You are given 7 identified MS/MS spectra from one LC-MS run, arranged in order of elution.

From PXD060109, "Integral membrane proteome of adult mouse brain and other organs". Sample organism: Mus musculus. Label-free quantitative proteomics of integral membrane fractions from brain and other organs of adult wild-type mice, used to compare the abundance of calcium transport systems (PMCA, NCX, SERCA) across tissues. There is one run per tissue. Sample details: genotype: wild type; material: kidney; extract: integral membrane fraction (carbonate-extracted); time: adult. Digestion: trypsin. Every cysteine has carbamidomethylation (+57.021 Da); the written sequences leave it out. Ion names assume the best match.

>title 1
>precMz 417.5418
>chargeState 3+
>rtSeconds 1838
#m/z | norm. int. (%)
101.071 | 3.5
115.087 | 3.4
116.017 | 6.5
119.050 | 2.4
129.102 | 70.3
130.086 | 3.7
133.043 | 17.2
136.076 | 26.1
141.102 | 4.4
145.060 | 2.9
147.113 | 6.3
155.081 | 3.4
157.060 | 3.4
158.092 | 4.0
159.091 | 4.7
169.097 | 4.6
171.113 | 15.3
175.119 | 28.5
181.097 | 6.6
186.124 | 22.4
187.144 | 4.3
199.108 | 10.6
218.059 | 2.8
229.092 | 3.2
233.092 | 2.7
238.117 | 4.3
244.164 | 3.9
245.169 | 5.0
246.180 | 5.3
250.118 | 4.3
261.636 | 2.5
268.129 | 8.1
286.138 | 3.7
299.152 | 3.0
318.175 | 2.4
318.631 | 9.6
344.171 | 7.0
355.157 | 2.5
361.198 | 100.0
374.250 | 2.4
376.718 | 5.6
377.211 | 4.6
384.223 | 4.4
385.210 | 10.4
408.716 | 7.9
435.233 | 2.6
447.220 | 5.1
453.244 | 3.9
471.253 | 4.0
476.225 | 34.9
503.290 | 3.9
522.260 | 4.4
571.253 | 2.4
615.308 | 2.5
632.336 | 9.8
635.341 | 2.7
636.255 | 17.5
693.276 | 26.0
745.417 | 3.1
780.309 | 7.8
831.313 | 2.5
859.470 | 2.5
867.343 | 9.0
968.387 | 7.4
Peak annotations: 175.119 -> y1 +R, 374.250 -> y3 +AK, 503.290 -> y4 +E, 632.336 -> y5 +E, 745.417 -> y6 +L, 859.470 -> y7 +N, 158.092 -> y1-NH3, 615.308 -> y5-NH3, 250.118 -> a2, 136.076 -> imm. Y
Proposed peptide: YNNNLEEAKR 90%
Bonds covered: 6 of 9
Another precursor seems to contribute: GKPTSSGCDWR, 3+, precursor 417.52. Ions: 186.124 -> b2, 361.198 -> y2, 384.223 -> b4, 471.253 -> b5, 476.225 -> y3, 636.255 -> y4, 693.276 -> y5, 780.309 -> y6, 867.343 -> y7, 968.387 -> y8

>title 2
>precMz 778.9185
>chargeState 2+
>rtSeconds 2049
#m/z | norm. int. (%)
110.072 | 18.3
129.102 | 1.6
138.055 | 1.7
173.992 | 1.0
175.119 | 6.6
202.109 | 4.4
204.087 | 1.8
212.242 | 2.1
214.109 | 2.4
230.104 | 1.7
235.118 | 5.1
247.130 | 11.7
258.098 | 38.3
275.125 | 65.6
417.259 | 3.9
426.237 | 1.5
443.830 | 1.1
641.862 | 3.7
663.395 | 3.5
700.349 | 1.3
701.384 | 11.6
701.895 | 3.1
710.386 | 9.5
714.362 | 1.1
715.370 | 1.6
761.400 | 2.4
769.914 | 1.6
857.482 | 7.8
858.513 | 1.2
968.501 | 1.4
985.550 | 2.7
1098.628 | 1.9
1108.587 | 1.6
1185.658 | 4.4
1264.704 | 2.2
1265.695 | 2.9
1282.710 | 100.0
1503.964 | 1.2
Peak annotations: 175.119 -> y1 +R, 417.259 -> y4 +GGK, 857.482 -> y8, 985.550 -> y9 +Q, 1098.628 -> y10 +I, 1185.658 -> y11 +S, 1282.710 -> y12 +P, 641.862 -> y12++, 710.386 -> y13++ +H, 275.125 -> b2 +HH, 700.349 -> b6, 968.501 -> y9-NH3, 1264.704 -> y12-H2O, 1265.695 -> y12-NH3, 701.384 -> y13-H2O++, 247.130 -> a2, 769.914 -> parent-H2O++, 235.118 -> internal-HP, 426.237 -> internal-PSIQ, 110.072 -> imm. H
Proposed peptide: HHPSIQPTLEGGKR 99%
Bonds covered: 8 of 13

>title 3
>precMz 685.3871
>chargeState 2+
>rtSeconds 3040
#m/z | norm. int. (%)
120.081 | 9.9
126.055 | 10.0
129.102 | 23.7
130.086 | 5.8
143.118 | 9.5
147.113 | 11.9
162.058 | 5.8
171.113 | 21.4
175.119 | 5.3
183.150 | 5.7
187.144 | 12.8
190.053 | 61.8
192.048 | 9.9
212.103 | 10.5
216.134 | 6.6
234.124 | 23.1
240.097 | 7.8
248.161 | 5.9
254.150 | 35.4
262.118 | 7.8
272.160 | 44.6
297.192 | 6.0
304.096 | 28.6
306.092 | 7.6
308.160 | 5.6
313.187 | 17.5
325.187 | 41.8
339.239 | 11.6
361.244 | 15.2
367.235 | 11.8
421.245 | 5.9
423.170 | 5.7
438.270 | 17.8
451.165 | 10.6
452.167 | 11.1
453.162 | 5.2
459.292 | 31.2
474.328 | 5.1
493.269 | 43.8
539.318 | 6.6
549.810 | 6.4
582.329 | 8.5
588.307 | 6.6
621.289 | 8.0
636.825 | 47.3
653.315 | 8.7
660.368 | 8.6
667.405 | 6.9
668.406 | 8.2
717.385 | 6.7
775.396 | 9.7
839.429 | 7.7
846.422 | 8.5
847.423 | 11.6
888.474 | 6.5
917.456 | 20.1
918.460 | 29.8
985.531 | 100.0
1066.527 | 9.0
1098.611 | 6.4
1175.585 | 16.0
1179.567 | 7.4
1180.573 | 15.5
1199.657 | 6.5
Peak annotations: 147.113 -> y1 +K, 660.368 -> y5, 775.396 -> y6 +D, 888.474 -> y7 +L, 985.531 -> y8 +P, 493.269 -> y8++, 1098.611 -> y9 +L, 549.810 -> y9++, 1199.657 -> y10 +T, 171.113 -> b2 +VA, 272.160 -> b3 +T, 129.102 -> y1-H2O, 130.086 -> y1-NH3, 254.150 -> b3-H2O, 367.235 -> b4-H2O, 143.118 -> a2
Proposed peptide: VATLPLDQKQEK 99%
Bonds covered: 7 of 11

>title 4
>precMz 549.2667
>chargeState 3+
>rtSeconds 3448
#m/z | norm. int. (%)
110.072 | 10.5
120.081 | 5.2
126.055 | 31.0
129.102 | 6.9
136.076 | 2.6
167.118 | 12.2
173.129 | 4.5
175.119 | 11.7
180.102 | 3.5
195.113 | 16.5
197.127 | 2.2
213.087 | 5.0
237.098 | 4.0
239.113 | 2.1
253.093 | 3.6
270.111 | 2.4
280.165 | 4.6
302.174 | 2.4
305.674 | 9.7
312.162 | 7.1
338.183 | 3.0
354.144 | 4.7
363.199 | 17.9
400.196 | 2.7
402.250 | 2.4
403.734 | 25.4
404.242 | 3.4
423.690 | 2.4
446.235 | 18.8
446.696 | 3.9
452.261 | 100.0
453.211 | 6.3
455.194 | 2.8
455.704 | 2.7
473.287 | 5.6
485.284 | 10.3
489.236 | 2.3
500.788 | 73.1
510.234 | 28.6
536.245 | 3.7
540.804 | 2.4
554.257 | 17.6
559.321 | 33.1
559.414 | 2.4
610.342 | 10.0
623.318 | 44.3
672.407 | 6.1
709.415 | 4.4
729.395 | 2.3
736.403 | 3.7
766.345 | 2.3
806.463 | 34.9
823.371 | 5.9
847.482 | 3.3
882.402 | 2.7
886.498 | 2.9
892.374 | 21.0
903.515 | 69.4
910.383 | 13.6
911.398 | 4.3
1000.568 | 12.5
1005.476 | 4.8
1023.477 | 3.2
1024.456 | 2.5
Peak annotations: 175.119 -> y1 +R, 363.199 -> y3 +ST, 510.234 -> y4 +M[Oxidation], 623.318 -> y5 +L, 312.162 -> y5++, 736.403 -> y6 +I, 338.183 -> b3 +VTH, 453.211 -> b4 +D, 554.257 -> b5 +T, 766.345 -> b7 +PD, 910.383 -> b9 +GS, 455.704 -> b9++, 1023.477 -> b10 +I, 446.235 -> y4-CH4SO, 559.321 -> y5-CH4SO, 280.165 -> y5-CH4SO++, 672.407 -> y6-CH4SO, 489.236 -> y9-H2O++, 536.245 -> b5-H2O, 892.374 -> b9-H2O, 446.696 -> b9-H2O++, 173.129 -> a2, 882.402 -> a9, 270.111 -> internal-PDG, 354.144 -> internal-THD, 110.072 -> imm. H
Proposed peptide: VTHDTPDGSILM[Oxidation]STR 99%
Bonds covered: 9 of 14

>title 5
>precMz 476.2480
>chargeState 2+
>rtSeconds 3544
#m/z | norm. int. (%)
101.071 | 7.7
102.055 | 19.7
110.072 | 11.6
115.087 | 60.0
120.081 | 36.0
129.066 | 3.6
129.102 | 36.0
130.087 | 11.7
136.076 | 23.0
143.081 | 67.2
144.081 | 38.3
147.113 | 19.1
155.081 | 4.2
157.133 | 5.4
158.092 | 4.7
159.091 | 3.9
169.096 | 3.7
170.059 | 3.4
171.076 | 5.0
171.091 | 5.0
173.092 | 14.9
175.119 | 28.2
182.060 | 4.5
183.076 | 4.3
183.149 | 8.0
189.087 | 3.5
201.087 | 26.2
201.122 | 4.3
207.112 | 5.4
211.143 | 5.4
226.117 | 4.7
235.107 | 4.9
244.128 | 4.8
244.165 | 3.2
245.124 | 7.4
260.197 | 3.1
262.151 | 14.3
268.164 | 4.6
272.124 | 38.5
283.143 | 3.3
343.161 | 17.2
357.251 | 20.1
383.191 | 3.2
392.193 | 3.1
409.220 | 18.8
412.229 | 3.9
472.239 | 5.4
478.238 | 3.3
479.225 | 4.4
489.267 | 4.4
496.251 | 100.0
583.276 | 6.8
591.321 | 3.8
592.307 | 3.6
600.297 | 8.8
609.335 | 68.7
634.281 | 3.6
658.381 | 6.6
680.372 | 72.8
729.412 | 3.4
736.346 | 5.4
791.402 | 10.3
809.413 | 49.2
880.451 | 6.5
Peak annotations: 175.119 -> y1 +R, 262.151 -> y2 +S, 409.220 -> y3 +F, 496.251 -> y4 +S, 609.335 -> y5 +I, 680.372 -> y6 +A, 809.413 -> y7 +E, 880.451 -> y8 +A, 143.081 -> b2 +AA, 272.124 -> b3 +E, 343.161 -> b4 +A, 158.092 -> y1-NH3, 245.124 -> y2-NH3, 392.193 -> y3-NH3, 478.238 -> y4-H2O, 479.225 -> y4-NH3, 591.321 -> y5-H2O, 592.307 -> y5-NH3, 791.402 -> y7-H2O, 115.087 -> a2, 244.128 -> a3, 173.092 -> internal-AE-CO, 183.076 -> internal-AE-H2O, 201.087 -> internal-AE, 201.122 -> internal-IS, 207.112 -> internal-SF-CO, 235.107 -> internal-SF, 102.055 -> imm. E, 120.081 -> imm. F
Proposed peptide: AAEAISFSR 99%
Bonds covered: 8 of 8

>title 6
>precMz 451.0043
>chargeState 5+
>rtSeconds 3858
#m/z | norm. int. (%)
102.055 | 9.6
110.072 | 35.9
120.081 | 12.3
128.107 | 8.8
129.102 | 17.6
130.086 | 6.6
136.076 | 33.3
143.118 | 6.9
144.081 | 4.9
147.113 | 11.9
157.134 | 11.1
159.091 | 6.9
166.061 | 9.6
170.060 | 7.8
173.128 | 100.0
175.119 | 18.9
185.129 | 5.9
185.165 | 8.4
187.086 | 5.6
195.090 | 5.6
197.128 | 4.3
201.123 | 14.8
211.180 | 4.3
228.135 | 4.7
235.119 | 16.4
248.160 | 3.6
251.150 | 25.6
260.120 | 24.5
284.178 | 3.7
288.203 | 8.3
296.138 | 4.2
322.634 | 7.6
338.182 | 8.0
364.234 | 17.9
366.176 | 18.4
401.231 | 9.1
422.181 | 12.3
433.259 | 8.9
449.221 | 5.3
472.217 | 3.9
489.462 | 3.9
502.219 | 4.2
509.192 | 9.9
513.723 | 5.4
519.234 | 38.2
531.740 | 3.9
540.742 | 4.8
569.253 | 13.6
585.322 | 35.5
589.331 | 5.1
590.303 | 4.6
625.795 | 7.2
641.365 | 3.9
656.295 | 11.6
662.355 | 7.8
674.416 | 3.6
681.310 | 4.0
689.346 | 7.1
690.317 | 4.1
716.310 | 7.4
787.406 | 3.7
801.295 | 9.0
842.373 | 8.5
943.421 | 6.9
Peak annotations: 175.119 -> y1 +R, 422.181 -> y3 +SC, 519.234 -> y4 +P, 260.120 -> y4++, 656.295 -> y5 +H, 842.373 -> y6 +W, 943.421 -> y7 +T, 472.217 -> y7++, 540.742 -> y8++ +H, 569.253 -> y9++ +G, 625.795 -> y10++ +I, 690.317 -> y11++ +E, 201.123 -> b2 +SI, 531.740 -> y8-H2O++, 681.310 -> y11-H2O++, 173.128 -> a2, 235.119 -> internal-PH, 509.192 -> internal-PHNC, 801.295 -> internal-PHNCYE, 102.055 -> imm. E, 110.072 -> imm. H, 136.076 -> imm. Y, 159.091 -> imm. W
Proposed peptide: SIPHNCYEIGHTWHPSCR 99%
Bonds covered: 11 of 17

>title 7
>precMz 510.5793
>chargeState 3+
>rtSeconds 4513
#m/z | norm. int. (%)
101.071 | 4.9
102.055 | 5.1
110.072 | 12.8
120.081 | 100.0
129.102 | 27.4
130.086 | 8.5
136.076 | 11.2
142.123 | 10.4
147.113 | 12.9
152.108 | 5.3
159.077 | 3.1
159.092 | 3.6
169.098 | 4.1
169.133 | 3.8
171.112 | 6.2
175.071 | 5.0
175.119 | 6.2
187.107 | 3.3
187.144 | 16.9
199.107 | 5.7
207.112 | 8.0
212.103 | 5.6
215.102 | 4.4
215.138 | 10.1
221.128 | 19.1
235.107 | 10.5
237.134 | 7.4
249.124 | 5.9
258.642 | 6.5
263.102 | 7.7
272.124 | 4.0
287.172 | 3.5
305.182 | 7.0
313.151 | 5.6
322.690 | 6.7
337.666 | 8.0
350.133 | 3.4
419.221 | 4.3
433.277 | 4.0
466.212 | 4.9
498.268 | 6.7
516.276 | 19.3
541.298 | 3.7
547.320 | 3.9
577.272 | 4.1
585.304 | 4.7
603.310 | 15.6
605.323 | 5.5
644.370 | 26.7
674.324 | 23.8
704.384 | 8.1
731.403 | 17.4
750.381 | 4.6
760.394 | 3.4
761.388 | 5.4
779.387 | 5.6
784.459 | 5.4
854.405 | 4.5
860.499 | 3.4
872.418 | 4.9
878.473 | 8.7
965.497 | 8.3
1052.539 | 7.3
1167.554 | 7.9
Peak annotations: 175.119 -> y1 +R, 577.272 -> y4 +ESW, 674.324 -> y5 +P, 337.666 -> y5++, 872.418 -> y7 +PT, 215.102 -> b2 +VD, 272.124 -> b3 +G, 187.107 -> a2, 102.055 -> imm. E, 159.092 -> imm. W
Proposed peptide: VDGVSAEPTPESWR 90%
Bonds covered: 6 of 13